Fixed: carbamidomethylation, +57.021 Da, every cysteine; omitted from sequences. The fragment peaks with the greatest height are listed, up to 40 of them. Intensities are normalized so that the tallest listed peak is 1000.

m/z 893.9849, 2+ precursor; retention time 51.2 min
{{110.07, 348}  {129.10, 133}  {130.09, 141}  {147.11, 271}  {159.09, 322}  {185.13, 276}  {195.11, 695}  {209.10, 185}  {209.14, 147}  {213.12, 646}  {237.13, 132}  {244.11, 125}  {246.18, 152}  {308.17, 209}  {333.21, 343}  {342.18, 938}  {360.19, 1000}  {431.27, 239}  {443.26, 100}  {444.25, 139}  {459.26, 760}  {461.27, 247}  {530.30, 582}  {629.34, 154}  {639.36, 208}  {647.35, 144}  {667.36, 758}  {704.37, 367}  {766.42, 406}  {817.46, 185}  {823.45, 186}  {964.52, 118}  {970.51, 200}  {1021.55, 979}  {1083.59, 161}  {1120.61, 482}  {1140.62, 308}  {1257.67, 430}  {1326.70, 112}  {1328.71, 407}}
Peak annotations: b3 360.19, y9 1021.55, b3-H2O 342.18, b4 459.26, b6 667.36, b2-H2O 195.11, b2 213.12, b5 530.30, y10 1120.61, y11 1257.67, y12 1328.71, b7 766.42, y6 704.37, Imm-H 110.07, y3 333.21, Imm-W 159.09, b11 1140.62, a2 185.13, y1 147.11, y4 461.27, a4 431.27, internal-VAH 308.17, a6 639.36, b9 970.51, b8 823.45, y7 817.46, internal-AH 209.10, b10 1083.59, y11(2+) 629.34, y2 246.18, internal-HV-CO 209.14, y5 647.35, y1-NH3 130.09, y4-NH3 444.25, y1-H2O 129.10, internal-HV 237.13, internal-GW 244.11, y8 964.52, b12 1326.70, y4-H2O 443.26
Candidate peptides: {"(+26)-VSFVAHVGFLGWQSVK": 0.90}
Calculated monoisotopic mass: 1785.9566 Da
Share of listed intensity explained: 100%
Bond coverage: 14 of 15
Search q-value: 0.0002
Measured neutral mass: 1785.955 Da
Stretches of unproven order: V1-S2

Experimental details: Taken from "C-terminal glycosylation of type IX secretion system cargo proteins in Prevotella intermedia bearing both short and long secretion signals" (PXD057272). The sample under study is from Prevotella intermedia ATCC 25611 = DSM 20706. Conditions of this sample: strain: ATCC 25611; medium: brain-heart infusion and tryptic soy broth with hemin, vitamin K and cysteine; time: 24 h growth. The proteins were cleaved with trypsin. The data come from Orbitrap Fusion Lumos.